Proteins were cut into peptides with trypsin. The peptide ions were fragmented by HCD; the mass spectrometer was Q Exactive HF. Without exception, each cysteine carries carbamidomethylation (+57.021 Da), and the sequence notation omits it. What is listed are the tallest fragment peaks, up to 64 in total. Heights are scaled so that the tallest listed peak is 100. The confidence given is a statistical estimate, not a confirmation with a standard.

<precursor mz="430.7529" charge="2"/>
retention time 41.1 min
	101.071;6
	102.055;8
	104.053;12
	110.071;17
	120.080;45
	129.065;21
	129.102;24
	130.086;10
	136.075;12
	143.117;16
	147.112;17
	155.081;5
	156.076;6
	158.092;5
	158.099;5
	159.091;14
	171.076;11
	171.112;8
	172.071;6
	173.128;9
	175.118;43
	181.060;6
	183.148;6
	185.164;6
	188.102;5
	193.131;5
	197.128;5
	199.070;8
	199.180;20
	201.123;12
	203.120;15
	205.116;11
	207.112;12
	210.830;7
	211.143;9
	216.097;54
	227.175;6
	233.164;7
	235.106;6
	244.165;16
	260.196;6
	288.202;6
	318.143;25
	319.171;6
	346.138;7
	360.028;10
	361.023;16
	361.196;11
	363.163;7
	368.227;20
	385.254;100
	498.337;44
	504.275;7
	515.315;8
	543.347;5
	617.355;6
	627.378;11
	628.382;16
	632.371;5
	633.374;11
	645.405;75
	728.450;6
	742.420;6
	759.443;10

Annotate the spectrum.
175.118 [y1]; 288.202 [y2]; 385.254 [y3]; 498.337 [y4]; 645.405 [y5]; 759.443 [y6]; 216.097 [b2]; 363.163 [b3]; 158.092 [y1-NH3]; 368.227 [y3-NH3]; 628.382 [y5-NH3]; 742.420 [y6-NH3]; 199.070 [b2-NH3]; 346.138 [b3-NH3]; 188.102 [a2]; 183.148 [int LP-CO]; 211.143 [int LP]; 120.080 [imm. F]

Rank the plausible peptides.
TNFLPLR
ID confidence: high
Competing matches: nothing close

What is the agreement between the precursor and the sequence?
m/z (calc) = 430.7531; error = -0.4 ppm.

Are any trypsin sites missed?
Missed cleavages: none.

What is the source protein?
Actin-related protein 2/3 complex subunit (LOC116291185, A0A6P8HNC4, Actinia tenebrosa), residues 247 to 253.

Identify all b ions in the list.
b2 and b3.